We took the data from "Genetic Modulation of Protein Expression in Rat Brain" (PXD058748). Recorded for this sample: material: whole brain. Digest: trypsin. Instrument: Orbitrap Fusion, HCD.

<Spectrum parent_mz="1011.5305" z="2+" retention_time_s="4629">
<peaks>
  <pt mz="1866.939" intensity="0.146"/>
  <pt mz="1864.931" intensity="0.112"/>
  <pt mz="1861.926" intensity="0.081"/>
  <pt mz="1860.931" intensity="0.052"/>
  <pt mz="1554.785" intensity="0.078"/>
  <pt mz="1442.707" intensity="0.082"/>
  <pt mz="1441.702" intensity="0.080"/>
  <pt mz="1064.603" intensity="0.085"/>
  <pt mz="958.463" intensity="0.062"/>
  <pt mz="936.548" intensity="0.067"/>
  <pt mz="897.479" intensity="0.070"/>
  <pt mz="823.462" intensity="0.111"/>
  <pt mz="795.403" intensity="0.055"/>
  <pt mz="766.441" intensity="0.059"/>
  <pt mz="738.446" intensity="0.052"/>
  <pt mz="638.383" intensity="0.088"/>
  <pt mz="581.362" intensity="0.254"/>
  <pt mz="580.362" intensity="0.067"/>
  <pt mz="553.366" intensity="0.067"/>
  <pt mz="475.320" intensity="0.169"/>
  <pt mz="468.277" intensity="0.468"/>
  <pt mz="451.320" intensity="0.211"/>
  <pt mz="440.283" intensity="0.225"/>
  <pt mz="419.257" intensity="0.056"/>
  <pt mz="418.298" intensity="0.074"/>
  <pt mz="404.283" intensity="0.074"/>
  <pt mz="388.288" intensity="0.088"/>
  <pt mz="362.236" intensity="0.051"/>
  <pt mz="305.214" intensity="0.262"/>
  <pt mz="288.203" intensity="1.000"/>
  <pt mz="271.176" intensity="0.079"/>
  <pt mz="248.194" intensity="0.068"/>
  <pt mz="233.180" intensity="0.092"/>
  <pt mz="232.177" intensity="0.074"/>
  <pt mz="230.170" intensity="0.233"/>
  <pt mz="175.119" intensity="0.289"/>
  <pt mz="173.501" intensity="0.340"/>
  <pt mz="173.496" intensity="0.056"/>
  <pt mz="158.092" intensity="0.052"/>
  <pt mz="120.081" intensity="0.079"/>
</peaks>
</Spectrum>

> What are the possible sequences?
(+304.21)-YLGQGLQYGSFTDLR, 0.99

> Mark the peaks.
{"288.203": "y(2)", "468.277": "b(1)", "175.119": "y(1)", "305.214": "whole tag", "581.362": "b(2)", "440.283": "a(1)", "823.462": "b(5)", "638.383": "b(3)", "1064.603": "b(7)", "1442.707": "y(13) 13C", "1441.702": "y(13)", "120.081": "immonium F", "271.176": "y(2)-NH3", "1554.785": "y(14)", "553.366": "a(2)", "936.548": "b(6)", "958.463": "y(8)", "766.441": "b(4)", "795.403": "y(7)", "158.092": "y(1)-NH3", "738.446": "a(4)"}

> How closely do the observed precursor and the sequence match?
Calculated m/z: 1011.5344; error: -3.9 ppm.

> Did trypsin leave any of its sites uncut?
None.

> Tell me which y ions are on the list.
y1, y2, y7, y8, y13 and y14.

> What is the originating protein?
Protein bassoon (Bsn, O88778), residues 2025 to 2039.